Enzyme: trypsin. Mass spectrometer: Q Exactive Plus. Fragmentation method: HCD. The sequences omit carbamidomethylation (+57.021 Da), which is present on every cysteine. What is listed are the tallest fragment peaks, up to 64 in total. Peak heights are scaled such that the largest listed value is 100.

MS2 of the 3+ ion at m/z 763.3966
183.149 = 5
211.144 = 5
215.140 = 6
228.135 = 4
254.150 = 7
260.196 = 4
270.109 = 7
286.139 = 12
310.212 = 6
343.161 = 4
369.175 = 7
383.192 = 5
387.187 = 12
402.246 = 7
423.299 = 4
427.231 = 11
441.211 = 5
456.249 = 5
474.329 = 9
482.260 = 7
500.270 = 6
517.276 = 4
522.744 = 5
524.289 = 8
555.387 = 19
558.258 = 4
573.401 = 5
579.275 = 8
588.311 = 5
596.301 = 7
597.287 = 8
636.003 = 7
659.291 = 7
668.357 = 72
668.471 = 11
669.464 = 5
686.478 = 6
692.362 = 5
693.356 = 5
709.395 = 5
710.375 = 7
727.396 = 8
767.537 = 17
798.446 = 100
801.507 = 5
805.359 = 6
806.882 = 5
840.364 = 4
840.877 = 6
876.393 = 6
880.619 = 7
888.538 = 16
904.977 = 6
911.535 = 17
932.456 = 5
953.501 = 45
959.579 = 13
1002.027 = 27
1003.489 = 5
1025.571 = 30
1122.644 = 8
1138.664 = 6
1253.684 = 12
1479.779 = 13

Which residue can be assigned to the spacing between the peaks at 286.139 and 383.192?
Difference 97.053, in line with proline (P) (residue mass 97.053).

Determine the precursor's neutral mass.
2287.168 Da, which is the difference m/z − 1.00728 multiplied by 3.

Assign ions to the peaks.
[(260.196, "y2"), (286.139, "b3"), (383.192, "b4"), (387.187, "int. ASDL"), (427.231, "int. PGSGK"), (474.329, "y4"), (555.387, "y5-H2O"), (573.401, "y5"), (668.357, "y19^3"), (668.471, "y6-H2O"), (686.478, "y6"), (801.507, "y7"), (888.538, "y8"), (904.977, "y17^2"), (953.501, "y18^2"), (959.579, "y9"), (1002.027, "y19^2"), (1122.644, "y10"), (1253.684, "y11"), (1479.779, "y13")]

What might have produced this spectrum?
GDLPPGSGKPEMYASDLVTLLK (99%)